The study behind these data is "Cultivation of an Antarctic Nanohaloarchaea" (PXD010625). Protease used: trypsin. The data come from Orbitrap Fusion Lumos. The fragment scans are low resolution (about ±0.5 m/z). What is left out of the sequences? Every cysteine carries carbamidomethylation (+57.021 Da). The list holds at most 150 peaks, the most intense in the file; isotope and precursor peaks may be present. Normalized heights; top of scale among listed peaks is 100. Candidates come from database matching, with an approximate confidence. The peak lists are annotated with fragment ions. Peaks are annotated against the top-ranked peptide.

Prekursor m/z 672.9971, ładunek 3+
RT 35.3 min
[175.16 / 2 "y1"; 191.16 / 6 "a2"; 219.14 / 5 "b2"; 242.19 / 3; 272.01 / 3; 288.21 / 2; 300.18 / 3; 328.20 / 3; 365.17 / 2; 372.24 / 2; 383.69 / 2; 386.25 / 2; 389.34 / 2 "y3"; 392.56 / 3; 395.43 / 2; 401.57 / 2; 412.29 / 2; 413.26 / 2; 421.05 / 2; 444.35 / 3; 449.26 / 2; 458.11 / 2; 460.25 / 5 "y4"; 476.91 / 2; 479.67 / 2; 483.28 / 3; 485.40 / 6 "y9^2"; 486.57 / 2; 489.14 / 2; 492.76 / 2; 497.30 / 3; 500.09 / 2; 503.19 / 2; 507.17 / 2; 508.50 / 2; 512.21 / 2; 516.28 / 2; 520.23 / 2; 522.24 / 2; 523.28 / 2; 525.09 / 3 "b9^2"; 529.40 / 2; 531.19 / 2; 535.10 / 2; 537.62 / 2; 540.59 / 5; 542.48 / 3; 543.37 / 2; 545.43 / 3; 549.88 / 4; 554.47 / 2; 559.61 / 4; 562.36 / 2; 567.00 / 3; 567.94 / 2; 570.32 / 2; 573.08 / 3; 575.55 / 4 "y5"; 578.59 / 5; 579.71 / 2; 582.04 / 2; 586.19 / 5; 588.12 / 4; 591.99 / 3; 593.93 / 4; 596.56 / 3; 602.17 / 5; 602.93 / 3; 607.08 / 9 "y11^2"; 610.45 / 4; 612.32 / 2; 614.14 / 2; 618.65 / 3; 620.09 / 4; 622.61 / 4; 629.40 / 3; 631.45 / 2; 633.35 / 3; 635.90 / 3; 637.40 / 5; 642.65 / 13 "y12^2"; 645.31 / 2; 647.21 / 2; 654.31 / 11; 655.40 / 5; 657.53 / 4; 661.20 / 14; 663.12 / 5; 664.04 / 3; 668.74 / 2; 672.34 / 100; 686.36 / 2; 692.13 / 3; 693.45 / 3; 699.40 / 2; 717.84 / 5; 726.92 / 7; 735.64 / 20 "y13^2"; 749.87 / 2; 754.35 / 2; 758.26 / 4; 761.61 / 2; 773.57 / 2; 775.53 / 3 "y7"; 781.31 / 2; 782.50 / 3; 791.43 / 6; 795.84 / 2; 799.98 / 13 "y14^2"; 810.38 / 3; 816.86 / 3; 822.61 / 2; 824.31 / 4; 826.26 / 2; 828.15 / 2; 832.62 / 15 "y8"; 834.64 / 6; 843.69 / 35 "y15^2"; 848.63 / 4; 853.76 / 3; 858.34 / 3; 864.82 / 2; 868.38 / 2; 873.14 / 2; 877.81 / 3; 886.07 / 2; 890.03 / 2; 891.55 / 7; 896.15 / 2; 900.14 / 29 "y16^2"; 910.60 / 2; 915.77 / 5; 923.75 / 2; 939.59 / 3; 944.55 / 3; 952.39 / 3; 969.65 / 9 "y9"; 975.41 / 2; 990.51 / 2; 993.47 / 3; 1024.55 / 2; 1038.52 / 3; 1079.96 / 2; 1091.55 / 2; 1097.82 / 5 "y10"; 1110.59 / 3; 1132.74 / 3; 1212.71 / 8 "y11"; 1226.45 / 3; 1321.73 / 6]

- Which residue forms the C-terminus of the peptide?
  It is arginine (R).

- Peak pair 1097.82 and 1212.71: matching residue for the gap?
  Gap of 114.89 observed, consistent with residue mass 115.03 for aspartate (D).

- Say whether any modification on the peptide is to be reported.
  No, none.

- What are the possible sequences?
  AFLSEWADQHGLSDATLR
How sure: 99%

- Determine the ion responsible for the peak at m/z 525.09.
  m/z: 525.09 | Ion: b9^2 | Description: the first 9 residues (AFLSEWADQ), charge 2+